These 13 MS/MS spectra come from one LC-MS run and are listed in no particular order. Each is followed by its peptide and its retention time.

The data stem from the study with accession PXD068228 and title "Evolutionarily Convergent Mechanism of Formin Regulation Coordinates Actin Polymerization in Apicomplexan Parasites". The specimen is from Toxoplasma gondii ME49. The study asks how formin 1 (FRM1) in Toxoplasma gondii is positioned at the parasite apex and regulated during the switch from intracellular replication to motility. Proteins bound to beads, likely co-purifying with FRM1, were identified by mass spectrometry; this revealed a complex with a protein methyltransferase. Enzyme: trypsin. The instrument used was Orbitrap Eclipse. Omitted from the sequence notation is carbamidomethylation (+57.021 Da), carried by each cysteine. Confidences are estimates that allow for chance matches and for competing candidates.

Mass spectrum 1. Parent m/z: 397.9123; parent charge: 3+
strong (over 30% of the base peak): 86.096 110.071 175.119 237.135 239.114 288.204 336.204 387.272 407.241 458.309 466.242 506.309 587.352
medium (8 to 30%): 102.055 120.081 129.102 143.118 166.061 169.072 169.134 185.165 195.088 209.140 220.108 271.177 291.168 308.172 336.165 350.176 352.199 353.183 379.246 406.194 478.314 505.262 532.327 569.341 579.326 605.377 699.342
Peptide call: VHVAVVEAVIR 99%
Assigned peaks: y1 (175.119); y2 (288.204); y3 (387.272); y4 (458.309); y5 (587.352); b2 (237.135); b3 (336.204); b4 (407.241); b5 (506.309); b6 (605.377); y2-NH3 (271.177); y5-H2O (569.341); a2 (209.140); a4 (379.246); a5 (478.314); int(HVA) (308.172); L/I immonium (86.096); E immonium (102.055); H immonium (110.071)
tR = 54.2 min

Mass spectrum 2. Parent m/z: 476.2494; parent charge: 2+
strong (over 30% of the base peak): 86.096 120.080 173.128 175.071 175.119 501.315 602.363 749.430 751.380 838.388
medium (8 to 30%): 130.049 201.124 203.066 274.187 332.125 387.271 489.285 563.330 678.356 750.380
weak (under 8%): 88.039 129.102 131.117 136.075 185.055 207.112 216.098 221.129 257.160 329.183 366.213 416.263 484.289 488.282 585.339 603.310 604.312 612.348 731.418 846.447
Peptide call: DSFTNIVR 99%
Assigned peaks: y1 (175.119); y2 (274.187); y3 (387.271); y4 (501.315); y5 (602.363); y6 (749.430); b2 (203.066); y2-NH3 (257.160); y4-NH3 (484.289); y5-NH3 (585.339); y6-H2O (731.418); y6-H2O++ (366.213); b2-H2O (185.055); b3-H2O (332.125); a1 (88.039); a2 (175.071); int(TN) (216.098); int(TNI) (329.183); L/I immonium (86.096); F immonium (120.080)
tR = 48.8 min

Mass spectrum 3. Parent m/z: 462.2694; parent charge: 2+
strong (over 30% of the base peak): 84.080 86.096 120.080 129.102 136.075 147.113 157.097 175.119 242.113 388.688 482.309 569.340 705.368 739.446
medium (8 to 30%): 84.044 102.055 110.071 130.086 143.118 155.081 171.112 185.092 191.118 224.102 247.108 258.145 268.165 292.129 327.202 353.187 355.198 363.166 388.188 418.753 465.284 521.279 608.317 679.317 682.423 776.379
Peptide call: SPGLSPPLR 99%
Assigned peaks: y1 (175.119); y4 (482.309); y5 (569.340); y6 (682.423); y7 (739.446); y8++ (418.753); b2 (185.092); b3 (242.113); b4 (355.198); y4-NH3 (465.284); b3-H2O (224.102); a2 (157.097); a4 (327.202); int(GL-CO) (143.118); int(PG) (155.081); int(GL) (171.112); int(GLS) (258.145); int(PGL) (268.165); L/I immonium (86.096)
tR = 38.7 min

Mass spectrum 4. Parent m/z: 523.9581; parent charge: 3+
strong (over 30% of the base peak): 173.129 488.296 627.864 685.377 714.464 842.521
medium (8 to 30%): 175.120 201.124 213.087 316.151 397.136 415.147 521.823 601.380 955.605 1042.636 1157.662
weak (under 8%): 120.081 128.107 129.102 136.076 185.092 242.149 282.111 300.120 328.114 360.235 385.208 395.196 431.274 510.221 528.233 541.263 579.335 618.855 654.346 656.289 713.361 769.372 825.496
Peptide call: SIDPDSIQLIGAGKR 99%
Assigned peaks: y1 (175.120); y3 (360.235); y4 (431.274); y5 (488.296); y6 (601.380); y7 (714.464); y8 (842.521); y9 (955.605); y10 (1042.636); y10++ (521.823); y11 (1157.662); y11++ (579.335); y12++ (627.864); y13++ (685.377); b2 (201.124); b3 (316.151); b5 (528.233); y8-NH3 (825.496); y12-H2O++ (618.855); b4-H2O (395.196); b5-H2O (510.221); a2 (173.129); int(DP-CO) (185.092); int(DP) (213.087); int(IQ) (242.149); int(PDS-H2O) (282.111); int(PDS) (300.120); int(DPD) (328.114); int(DPDS) (415.147); int(PDSIQ) (541.263); int(PDSIQL) (654.346)
tR = 62.0 min

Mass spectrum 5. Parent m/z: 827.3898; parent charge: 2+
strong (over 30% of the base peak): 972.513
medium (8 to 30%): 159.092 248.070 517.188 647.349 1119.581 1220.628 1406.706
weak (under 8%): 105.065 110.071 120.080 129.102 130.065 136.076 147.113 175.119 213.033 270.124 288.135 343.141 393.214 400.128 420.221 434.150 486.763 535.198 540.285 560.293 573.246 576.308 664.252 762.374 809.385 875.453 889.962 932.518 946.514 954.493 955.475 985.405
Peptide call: SCWTFPLDAGVSSAR 99%
Assigned peaks: y1 (175.119); y4 (420.221); y6 (576.308); y7 (647.349); y8 (762.374); y9 (875.453); y10 (972.513); y10++ (486.763); y11 (1119.581); y11++ (560.293); y12 (1220.628); y13 (1406.706); b2 (248.070); b3 (434.150); b4 (535.198); y10-H2O (954.493); b4-H2O (517.188); b5-H2O (664.252); int(WT-H2O) (270.124); int(WT) (288.135); F immonium (120.080); W immonium (159.092)
tR = 83.4 min

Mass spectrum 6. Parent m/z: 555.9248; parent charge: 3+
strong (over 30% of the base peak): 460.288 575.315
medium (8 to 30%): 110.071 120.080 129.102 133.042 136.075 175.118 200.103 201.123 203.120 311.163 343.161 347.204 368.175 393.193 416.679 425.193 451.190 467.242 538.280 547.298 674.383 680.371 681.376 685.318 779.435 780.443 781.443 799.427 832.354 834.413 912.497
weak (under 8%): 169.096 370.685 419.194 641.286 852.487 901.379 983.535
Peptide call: MVHVAM(ox)M(ox)CVDLATR 99%
Assigned peaks: y1 (175.118); y3 (347.204); y4 (460.288); y5 (575.315); y6 (674.383); y7 (834.413); b3 (368.175); b4 (467.242); b5 (538.280); b6 (685.318); b6++ (343.161); b7 (832.354); b7++ (416.679); y11-NH3++ (641.286); a2 (203.120); H immonium (110.071); C(cam) immonium (133.042)
tR = 42.8 min

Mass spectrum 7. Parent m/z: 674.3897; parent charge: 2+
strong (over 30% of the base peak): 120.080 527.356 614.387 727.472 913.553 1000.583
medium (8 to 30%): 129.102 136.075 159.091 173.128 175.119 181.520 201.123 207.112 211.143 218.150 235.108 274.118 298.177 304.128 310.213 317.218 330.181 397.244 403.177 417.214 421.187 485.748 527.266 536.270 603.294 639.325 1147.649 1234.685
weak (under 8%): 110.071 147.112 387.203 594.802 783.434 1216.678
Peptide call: LSFSWLSPLVAK 99%
Assigned peaks: y1 (147.112); y2 (218.150); y3 (317.218); y5 (527.356); y6 (614.387); y7 (727.472); y8 (913.553); y9 (1000.583); y10 (1147.649); y11 (1234.685); b2 (201.123); y1-H2O (129.102); y11-H2O (1216.678); b3-H2O (330.181); b4-H2O (417.214); b5-H2O (603.294); a2 (173.128); int(SF-CO) (207.112); int(PL) (211.143); int(SF) (235.108); int(SW) (274.118); int(LSP) (298.177); int(PLV) (310.213); int(SWL) (387.203); int(SPLV) (397.244); int(FSW-H2O) (403.177); int(FSW) (421.187); F immonium (120.080); W immonium (159.091)
tR = 104.5 min

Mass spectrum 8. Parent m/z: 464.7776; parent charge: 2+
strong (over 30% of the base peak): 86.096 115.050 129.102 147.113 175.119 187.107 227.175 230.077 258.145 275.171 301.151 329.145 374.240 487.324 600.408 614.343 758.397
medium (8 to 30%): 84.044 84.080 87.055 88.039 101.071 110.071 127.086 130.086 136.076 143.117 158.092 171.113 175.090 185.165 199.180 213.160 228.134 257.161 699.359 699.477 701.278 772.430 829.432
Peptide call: GGDVIIVQK 99%
Assigned peaks: y1 (147.113); y2 (275.171); y3 (374.240); y4 (487.324); y5 (600.408); y6 (699.477); b2 (115.050); b3 (230.077); b4 (329.145); y1-H2O (129.102); y1-NH3 (130.086); y2-H2O (257.161); y2-NH3 (258.145); a2 (87.055); a4 (301.151); int(VI-CO) (185.165); int(II-CO) (199.180); int(VI) (213.160); int(II) (227.175); int(VQ) (228.134); Q-NH3 immonium (84.044); K-NH3 immonium (84.080); L/I immonium (86.096); D immonium (88.039); Q immonium (101.071)
tR = 29.2 min

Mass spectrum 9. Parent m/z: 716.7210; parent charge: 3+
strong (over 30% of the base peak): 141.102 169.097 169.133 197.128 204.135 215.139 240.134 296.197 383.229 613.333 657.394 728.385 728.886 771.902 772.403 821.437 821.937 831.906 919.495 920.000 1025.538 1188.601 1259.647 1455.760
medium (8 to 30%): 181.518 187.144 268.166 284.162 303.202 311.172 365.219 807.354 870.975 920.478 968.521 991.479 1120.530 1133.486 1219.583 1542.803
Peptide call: AAPAPVVSPVAYGSSHGPSLVGK 98%
Assigned peaks: y2 (204.135); y3 (303.202); y7 (657.394); y10 (968.521); y11 (1025.538); y12 (1188.601); y13 (1259.647); y15 (1455.760); y15++ (728.385); y16 (1542.803); y16++ (771.902); y17++ (821.437); y18++ (870.975); y19++ (919.495); b3 (240.134); b4 (311.172); int(APV) (268.166); int(VSP) (284.162); int(PVV) (296.197); int(PAPV) (365.219); int(PVVS) (383.229); y15++ iso1 (728.886); y16++ iso1 (772.403); y17++ iso1 (821.937); y19++ iso1 (920.000)
tR = 64.0 min

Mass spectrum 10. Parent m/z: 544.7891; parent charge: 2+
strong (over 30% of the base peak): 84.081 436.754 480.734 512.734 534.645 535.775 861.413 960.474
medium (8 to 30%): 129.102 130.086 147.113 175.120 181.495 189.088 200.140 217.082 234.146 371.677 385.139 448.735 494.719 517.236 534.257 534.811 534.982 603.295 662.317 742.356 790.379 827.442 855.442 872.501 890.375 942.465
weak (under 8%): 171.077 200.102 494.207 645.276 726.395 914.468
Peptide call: TDGSRPQLSK 99%
Assigned peaks: y1 (147.113); y2 (234.146); y8 (872.501); y8++ (436.754); b2 (217.082); b5 (517.236); b7 (742.356); b7++ (371.677); b8 (855.442); b9 (942.465); y1-H2O (129.102); y1-NH3 (130.086); a2 (189.088); a8 (827.442); a9 (914.468); precursor-H2O++ (535.775); K-NH3 immonium (84.081)
tR = 12.0 min

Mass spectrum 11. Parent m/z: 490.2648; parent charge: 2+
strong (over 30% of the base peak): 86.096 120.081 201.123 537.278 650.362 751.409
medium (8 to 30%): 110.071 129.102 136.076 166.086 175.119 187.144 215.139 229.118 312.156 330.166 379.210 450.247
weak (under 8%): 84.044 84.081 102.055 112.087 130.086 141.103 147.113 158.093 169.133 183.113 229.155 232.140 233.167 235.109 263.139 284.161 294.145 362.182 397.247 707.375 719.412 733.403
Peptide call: DLTLSAFGR 99%
Assigned peaks: y1 (175.119); y2 (232.140); y3 (379.210); y4 (450.247); y5 (537.278); y6 (650.362); y7 (751.409); b2 (229.118); b3 (330.166); y1-NH3 (158.093); y3-NH3 (362.182); y7-H2O (733.403); b3-H2O (312.156); a2 (201.123); int(LT-CO) (187.144); int(LT) (215.139); L/I immonium (86.096); R-NH3 immonium (112.087); F immonium (120.081)
tR = 71.0 min

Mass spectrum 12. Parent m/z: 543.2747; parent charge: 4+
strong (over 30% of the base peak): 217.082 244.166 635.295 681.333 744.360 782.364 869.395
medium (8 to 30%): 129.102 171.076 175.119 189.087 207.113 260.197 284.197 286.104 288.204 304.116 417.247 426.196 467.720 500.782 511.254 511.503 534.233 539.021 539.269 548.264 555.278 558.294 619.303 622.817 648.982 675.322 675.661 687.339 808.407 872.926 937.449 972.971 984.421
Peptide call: KPAEEKNEEDVNRVDELR 99%
Assigned peaks: y1 (175.119); y2 (288.204); y3 (417.247); y8++ (500.782); y9++ (558.294); y10++ (622.817); y11++ (687.339); y12++ (744.360); y13++ (808.407); y13+++ (539.269); y14++ (872.926); y15++ (937.449); y16++ (972.971); y16+++ (648.982); y17+++ (681.333); y17++++ (511.254); b5 (555.278); precursor-NH3++++ (539.021); y17++++ iso1 (511.503)
tR = 20.6 min

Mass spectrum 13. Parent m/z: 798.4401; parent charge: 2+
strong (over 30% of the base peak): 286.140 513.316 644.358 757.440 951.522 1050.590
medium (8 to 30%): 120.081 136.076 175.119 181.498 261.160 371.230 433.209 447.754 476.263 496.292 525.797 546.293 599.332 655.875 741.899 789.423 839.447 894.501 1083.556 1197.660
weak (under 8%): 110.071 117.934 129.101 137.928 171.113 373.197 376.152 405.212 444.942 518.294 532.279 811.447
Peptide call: IGDLFVGHLMPQLR 99%
Assigned peaks: y1 (175.119); y4 (513.316); y5 (644.358); y6 (757.440); y7 (894.501); y7++ (447.754); y8 (951.522); y8++ (476.263); y9 (1050.590); y9++ (525.797); y10 (1197.660); y10++ (599.332); y11++ (655.875); y13++ (741.899); b2 (171.113); b3 (286.140); b5 (546.293); b8 (839.447); y4-NH3 (496.292); a8 (811.447); int(LF) (261.160); int(GDLF) (433.209); H immonium (110.071); F immonium (120.081)
tR = 88.4 min